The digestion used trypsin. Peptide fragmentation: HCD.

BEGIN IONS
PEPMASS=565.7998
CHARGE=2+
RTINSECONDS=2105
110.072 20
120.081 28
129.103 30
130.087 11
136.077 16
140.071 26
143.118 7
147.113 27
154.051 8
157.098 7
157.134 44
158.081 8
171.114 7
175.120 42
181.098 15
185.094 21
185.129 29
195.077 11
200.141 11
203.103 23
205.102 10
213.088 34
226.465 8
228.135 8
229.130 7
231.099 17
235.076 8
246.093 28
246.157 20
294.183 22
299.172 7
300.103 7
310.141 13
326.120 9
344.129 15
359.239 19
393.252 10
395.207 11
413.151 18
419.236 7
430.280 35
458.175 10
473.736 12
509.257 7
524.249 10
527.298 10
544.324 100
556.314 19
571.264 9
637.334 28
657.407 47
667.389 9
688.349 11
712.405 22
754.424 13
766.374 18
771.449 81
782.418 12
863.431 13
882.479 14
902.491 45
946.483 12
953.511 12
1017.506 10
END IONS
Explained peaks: y1 147.113; y2 294.183; y3 393.252; y4 556.314; y6 712.405; y8 946.483; y8^2+ 473.736; y9 1017.506; y9^2+ 509.257; b2 185.129; y1-H2O 129.103; y1-NH3 130.087; y8-CH4SO 882.479; y9-CH4SO 953.511; a2 157.134; F immonium 120.081; Y immonium 136.077
Shortlist:
#1 IASM(ox)GVYVFK - 0.99
Mods: oxidation on M4; Monoisotopic mass: 1129.5842 Da; Bond coverage: 7 of 9; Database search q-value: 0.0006; Observed mass: 1129.585 Da